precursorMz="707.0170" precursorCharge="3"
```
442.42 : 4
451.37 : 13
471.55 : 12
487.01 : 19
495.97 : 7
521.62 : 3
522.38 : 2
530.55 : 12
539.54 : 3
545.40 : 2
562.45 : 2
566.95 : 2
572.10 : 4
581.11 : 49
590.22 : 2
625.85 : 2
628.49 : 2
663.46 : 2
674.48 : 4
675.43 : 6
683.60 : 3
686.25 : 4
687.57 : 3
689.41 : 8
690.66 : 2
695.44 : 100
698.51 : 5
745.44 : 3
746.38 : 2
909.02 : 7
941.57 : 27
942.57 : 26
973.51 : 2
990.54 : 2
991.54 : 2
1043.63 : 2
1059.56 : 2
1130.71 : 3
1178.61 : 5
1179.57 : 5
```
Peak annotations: b2 at 442.42 | y8^2 at 471.55 | b9-H2O^2 at 530.55 | b9^2 at 539.54 | y4 at 545.40 | b10-H2O^2 at 581.11 | y5 at 674.48 | y6 at 745.44 | y8 at 941.57 | b8 at 990.54 | b10 at 1178.61
Top candidate: [TMT6plex]-S[Formyl]PSDSSTASTPVAEQIER
Estimated confidence: 0.10
Other possibilities: [TMT6plex]-SPS[Formyl]DSSTASTPVAEQIER (0.10); [TMT6plex]-SPSDSS[Formyl]TASTPVAEQIER (0.10); [TMT6plex]-SPSDS[Formyl]STASTPVAEQIER (0.05)

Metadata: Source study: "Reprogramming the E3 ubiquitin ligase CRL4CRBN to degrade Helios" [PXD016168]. The sample was prepared from Homo sapiens. Conditions of this sample: run type: fraction series; strain: Jurkat; material: cells; health: T-cell acute lymphoblastic leukemia cell line; time: 4 hours; tmt channels: vehicle (DMSO) x3, ALV1 1 µM, ALV2 1 µM; fraction: 14. The proteins were cleaved with trypsin. Fragmentation: CID; instrument: Orbitrap Fusion Lumos. Fragment tolerance: 0.5 m/z.